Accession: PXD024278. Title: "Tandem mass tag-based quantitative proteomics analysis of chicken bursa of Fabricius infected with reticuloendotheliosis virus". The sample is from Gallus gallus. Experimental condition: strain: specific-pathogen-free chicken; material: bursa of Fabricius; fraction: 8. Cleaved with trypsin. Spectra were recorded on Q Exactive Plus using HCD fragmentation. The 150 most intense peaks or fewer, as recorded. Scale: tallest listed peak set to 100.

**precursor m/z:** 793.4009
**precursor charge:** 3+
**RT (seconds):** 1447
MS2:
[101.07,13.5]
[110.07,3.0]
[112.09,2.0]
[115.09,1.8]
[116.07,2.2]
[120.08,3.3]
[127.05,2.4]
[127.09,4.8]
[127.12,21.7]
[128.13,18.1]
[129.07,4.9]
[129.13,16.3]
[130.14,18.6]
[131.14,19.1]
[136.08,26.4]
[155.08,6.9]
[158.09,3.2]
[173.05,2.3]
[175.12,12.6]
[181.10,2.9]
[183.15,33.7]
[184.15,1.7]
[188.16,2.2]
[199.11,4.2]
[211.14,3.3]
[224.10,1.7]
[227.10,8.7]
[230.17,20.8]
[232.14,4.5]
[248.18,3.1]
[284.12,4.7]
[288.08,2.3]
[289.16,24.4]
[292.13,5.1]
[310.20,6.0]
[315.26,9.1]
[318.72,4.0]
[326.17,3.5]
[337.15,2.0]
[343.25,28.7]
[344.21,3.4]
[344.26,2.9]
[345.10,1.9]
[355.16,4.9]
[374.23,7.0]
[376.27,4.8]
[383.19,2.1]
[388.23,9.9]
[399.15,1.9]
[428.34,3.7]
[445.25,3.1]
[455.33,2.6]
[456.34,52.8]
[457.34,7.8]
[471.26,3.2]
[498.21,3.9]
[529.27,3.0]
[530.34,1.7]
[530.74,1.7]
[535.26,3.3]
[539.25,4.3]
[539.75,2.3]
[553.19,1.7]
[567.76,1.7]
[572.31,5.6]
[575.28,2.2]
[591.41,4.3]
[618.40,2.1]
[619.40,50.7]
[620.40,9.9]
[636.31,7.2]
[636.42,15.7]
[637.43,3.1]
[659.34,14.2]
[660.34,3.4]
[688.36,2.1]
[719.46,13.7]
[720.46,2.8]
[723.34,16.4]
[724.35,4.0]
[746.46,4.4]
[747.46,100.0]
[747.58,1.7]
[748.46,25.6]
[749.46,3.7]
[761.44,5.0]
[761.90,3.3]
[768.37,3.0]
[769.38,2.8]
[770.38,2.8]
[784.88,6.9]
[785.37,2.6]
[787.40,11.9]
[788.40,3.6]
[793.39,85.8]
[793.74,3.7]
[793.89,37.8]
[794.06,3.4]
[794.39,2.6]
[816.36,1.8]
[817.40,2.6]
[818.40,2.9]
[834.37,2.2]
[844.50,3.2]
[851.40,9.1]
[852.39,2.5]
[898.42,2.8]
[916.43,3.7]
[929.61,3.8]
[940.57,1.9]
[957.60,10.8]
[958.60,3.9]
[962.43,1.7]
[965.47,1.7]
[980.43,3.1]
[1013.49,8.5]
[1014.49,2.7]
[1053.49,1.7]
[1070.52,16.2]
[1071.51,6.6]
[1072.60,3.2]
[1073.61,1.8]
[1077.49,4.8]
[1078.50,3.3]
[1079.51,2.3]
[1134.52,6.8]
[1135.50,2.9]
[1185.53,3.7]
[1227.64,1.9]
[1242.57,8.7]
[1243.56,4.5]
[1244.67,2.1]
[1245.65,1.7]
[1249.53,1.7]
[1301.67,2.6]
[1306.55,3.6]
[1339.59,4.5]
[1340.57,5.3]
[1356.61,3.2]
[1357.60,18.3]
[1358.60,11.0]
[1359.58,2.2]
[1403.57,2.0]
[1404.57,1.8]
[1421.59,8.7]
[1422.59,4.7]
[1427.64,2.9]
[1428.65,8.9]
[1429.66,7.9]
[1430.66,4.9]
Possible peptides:
  [TMT6plex]-IIYQPIN[Deamidated]GDGPEQSTM[Oxidation]VGGR | fairly confident, 95%
Modifications: a TMT 6/10/11-plex tag on the N-terminus, deamidation on N7 and oxidation on M16
Formula: C99[13C]4H165N26[15N]O35S
Theoretical neutral mass: 2377.1787 Da
Bond coverage: 18 of 19
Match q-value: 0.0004
From protein: Collagen alpha-1(XII) chain (COL12A1, P13944)
Protein's organism: Gallus gallus
Measured neutral mass: 2377.181 Da
Annotation: 747.46 [b4], 456.34 [b2], 619.40 [b3], 183.15 [internal PI-CO], 343.25 [b1], 136.08 [Imm-Y], 748.46 [b4 iso1], 289.16 [y3], 127.12 [reporter ion], 230.17 [whole tag], 131.14 [reporter ion], 130.14 [reporter ion], 1357.60 [y14-CH4SO], 128.13 [reporter ion], 723.34 [y7], 129.13 [reporter ion], 1070.52 [y11-CH4SO], 659.34 [y7-CH4SO], 719.46 [a4], 101.07 [Imm-Q], 175.12 [y1], 787.40 [precursor-H2O+++], 1358.60 [y14-CH4SO iso1], 957.60 [b6], 388.23 [y4], 620.40 [b3 iso1], 851.40 [y8], 315.26 [a1], 227.10 [internal PE], 1421.59 [y14], 1242.57 [y13-CH4SO], 1013.49 [y10-CH4SO], 457.34 [b2 iso1], 636.31 [y6], 155.08 [internal GP], 1134.52 [y11], 1071.51 [y11-CH4SO iso1], 572.31 [y6-CH4SO], 292.13 [internal YQ], 355.16 [internal PEQ], 1077.49 [y10], 127.09 [internal GP-CO], 1422.59 [y14 iso1], 284.12 [internal GPE], 232.14 [y2], 591.41 [a3], 539.25 [y10++], 199.11 [internal PE-CO], 724.35 [y7 iso1], 958.60 [b6 iso1], 428.34 [a2], 749.46 [b4 iso2], 326.17 [internal PIN[Deamidated]], 660.34 [y7-CH4SO iso1], 211.14 [internal PI], 535.26 [y5], 1078.50 [y10 iso1], 844.50 [b5], 158.09 [y1-NH3], 471.26 [y5-CH4SO], 980.43 [y9], 344.26 [b1 iso1], 720.46 [a4 iso1], 173.05 [internal N[Deamidated]G], 1079.51 [y10 iso2], 288.08 [internal N[Deamidated]GD], 834.37 [y8-NH3], 1244.67 [b9], 383.19 [internal PIN[Deamidated]G], 112.09 [Imm-R-NH3], 1403.57 [y14-H2O], 337.15 [internal PEQ-H2O], 940.57 [b6-NH3], 1227.64 [b9-NH3], 399.15 [internal DGPE], 345.10 [internal N[Deamidated]GDG], 816.36 [y16++], 1404.57 [y14-H2O iso1], 530.74 [y10-NH3++], 1249.53 [y12], 184.15 [internal PI-CO iso1], 962.43 [y9-H2O], 567.76 [y11++]